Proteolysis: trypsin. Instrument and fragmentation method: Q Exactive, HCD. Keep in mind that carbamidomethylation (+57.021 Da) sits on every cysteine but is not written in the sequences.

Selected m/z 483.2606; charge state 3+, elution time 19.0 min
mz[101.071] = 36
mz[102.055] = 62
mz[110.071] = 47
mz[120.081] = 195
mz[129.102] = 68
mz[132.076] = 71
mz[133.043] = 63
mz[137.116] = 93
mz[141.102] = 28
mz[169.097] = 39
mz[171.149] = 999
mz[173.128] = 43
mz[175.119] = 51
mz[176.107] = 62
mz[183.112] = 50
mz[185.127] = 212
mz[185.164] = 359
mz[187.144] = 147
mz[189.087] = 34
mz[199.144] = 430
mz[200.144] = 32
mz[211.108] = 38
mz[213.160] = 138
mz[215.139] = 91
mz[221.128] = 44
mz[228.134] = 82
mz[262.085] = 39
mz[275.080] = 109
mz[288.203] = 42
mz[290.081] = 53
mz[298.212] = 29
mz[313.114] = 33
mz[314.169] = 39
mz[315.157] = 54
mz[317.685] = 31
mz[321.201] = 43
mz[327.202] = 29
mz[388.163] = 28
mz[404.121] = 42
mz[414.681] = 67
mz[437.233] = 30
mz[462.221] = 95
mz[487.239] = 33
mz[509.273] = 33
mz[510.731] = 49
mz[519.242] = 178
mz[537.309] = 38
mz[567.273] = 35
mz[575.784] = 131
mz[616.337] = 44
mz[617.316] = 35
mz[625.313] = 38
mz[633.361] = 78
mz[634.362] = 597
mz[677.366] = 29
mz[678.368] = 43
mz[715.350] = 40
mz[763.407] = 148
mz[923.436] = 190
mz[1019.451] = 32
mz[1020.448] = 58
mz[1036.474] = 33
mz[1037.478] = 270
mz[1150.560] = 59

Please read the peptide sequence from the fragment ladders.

Neutral precursor mass: 1446.760 Da, from m/z 483.2606 at charge 3+.

y fragments, read from the C-terminus, starting with one water and one proton (19.018):
y1 185.127: +166.109 = R(+10.01)
y2 314.169: +129.042 = E
y? 537.309: +223.140 = an open gap
y? 634.362: +97.053 = P
y? 763.407: +129.045 = E
y? 923.436: +160.029 = C(+57.02)
y? 1037.478: +114.042 = N
y? 1150.560: +113.082 = L/I
From the final y ion to the full peptide (MH+): 297.21 = an open gap

b ladder from the N-terminus, baseline proton = 1.007:
b2 199.144: +198.137 = maybe V + V
b3 298.212: +99.068 = V

These steps get as far as (198.137 Da)VLNCEP(223.140 Da)ER[Label:13C(6)15N(4)], leaving the gaps open. Read L as L or I.

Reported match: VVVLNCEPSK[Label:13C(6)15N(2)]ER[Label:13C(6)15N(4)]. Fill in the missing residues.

Gap 198.137 -> VV (198.137)
Gap 223.140 -> SK[Label:13C(6)15N(2)] (223.141)
The whole peptide comes to 1446.762 Da, against 1446.760 measured.

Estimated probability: 99%
Marked peaks:
102.055,E immonium
133.043,C(cam) immonium
171.149,a2
185.127,y1
185.164,VL-28 internal
199.144,b2
213.160,VL internal
228.134,LN internal
262.085,CE-28 internal
275.080,NC internal
290.081,CE internal
298.212,b3
314.169,y2
317.685,y5(2+)
321.201,PSK[Label:13C(6)15N(2)] internal
327.202,VLN internal
388.163,LNC internal
404.121,NCE internal
462.221,y7(2+)
510.731,y8-17(2+)
519.242,y8(2+)
537.309,y4
567.273,y9-17(2+)
575.784,y9(2+)
625.313,y10(2+)
634.362,y5
763.407,y6
923.436,y7
1020.448,y8-17
1037.478,y8
1150.560,y9